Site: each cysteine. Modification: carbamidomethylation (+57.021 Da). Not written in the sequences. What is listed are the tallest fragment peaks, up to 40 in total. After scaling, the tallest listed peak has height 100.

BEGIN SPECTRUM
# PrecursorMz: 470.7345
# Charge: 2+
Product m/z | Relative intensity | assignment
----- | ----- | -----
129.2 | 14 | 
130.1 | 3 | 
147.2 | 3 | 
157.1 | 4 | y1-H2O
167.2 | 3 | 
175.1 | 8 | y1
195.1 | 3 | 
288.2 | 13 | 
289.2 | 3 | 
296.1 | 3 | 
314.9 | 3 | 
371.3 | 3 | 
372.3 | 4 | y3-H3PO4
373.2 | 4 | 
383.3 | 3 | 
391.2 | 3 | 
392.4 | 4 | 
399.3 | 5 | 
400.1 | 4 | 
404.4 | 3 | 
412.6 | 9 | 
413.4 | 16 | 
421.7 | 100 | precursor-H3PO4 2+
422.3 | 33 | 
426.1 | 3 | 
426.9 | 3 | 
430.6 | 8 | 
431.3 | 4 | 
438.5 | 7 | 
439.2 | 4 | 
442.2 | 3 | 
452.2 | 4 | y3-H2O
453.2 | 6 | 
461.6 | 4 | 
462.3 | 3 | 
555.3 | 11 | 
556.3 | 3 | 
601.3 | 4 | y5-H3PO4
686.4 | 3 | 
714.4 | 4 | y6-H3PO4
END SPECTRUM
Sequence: QITQS[+79.9663]KR
Reliability: moderate, 75%
Not ruled out: QIT[+79.9663]QSKR (very weak, 25%)
The fragments leave the site open.

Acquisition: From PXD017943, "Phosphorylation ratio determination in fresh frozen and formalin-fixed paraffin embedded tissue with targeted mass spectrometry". Material from Homo sapiens was analysed. Sample conditions: material: fresh frozen brain tissue; clinical group: normal brain. These spectra were measured on Orbitrap Fusion Lumos. Fragment m/z values are accurate only to about 0.5.